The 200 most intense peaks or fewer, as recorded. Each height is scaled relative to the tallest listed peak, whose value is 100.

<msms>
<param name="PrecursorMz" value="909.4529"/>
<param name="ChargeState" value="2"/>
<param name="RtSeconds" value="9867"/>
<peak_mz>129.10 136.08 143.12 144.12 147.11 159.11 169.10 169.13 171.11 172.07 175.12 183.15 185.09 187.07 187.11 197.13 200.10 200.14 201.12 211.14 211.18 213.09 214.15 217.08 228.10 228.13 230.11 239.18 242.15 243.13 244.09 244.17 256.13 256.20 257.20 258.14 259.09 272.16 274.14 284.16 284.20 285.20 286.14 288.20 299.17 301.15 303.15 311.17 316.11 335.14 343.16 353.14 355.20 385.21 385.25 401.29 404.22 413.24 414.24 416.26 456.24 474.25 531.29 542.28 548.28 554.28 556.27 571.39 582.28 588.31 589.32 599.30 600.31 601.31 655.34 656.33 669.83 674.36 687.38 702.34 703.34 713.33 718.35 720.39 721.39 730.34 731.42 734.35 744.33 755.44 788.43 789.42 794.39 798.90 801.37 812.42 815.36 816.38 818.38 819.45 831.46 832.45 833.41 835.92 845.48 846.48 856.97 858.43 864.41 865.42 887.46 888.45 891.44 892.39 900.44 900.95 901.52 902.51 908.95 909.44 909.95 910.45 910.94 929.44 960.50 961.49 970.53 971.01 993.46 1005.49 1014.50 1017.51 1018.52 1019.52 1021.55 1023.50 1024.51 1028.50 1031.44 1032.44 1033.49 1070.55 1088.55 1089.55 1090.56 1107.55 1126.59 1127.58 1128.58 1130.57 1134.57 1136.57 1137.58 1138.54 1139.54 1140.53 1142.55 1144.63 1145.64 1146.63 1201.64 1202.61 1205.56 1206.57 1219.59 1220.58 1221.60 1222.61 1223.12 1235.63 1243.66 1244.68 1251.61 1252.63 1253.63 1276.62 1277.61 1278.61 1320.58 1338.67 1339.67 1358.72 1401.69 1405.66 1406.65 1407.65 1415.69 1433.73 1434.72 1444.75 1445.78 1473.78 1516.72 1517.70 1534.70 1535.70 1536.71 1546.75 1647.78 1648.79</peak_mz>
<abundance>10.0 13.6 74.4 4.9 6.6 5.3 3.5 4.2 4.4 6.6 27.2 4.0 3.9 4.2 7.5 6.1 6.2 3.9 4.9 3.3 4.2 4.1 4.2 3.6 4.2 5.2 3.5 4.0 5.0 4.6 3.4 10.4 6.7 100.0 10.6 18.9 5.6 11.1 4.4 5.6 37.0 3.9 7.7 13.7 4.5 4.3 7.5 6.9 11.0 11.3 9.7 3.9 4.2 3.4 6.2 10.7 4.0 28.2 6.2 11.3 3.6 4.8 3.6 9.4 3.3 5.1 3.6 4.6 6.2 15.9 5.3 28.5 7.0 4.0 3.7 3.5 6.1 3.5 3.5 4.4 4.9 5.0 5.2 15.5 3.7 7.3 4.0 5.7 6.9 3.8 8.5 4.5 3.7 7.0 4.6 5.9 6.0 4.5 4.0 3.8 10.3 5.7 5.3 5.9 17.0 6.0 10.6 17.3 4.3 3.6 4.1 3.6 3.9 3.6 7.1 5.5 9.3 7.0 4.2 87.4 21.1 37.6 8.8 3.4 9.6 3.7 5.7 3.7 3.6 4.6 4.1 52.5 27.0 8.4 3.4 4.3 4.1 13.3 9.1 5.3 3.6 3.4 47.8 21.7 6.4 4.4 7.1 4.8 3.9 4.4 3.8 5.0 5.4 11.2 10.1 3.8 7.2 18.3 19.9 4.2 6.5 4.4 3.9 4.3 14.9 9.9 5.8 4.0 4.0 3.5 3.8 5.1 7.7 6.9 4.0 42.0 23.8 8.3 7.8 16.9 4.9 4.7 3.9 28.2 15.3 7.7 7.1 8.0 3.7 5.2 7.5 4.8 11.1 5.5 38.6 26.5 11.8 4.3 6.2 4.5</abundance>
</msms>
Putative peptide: (+57.02)-LLEEGMAGDNC(+57.02)GLLLR
Probability correct: 70%
Could also be: something unlisted, 30%
Precursor neutral mass: 1816.891 Da
Fragment annotation: {"256.20": "a2", "143.12": "a1", "1017.51": "y9", "1088.55": "y10", "1276.62": "y12", "1534.70": "y14", "284.20": "b2", "599.30": "b5", "413.24": "b3", "1405.66": "y13", "175.12": "y1", "1018.52": "y9+i", "1535.70": "y14+i", "1277.61": "y12+i", "1089.55": "y10+i", "1406.65": "y13+i", "1219.59": "y11", "288.20": "y2", "1536.71": "y14+2i", "316.11": "internal EEG", "401.29": "y3", "257.20": "a2+i", "960.50": "y8", "542.28": "b4", "1019.52": "y9+2i", "1278.61": "y12+2i", "1407.65": "y13+2i", "730.34": "b6", "900.44": "p-H2O^2", "600.31": "b5+i", "1090.56": "y10+2i", "414.24": "b3+i", "385.25": "a3", "1647.78": "y15", "259.09": "internal EE", "900.95": "p-H2O^2+i", "144.12": "a1+i", "243.13": "internal LE", "571.39": "y5", "1648.79": "y15+i", "171.11": "b1", "187.07": "internal EG", "731.42": "y6", "285.20": "b2+i", "244.09": "internal AGD"}

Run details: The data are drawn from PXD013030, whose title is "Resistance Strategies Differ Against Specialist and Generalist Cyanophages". Experimental condition: organism: Synechococcus; treatment: cyanophage infection. The digestion used trypsin. Spectra from Q Exactive, fragmentation method HCD.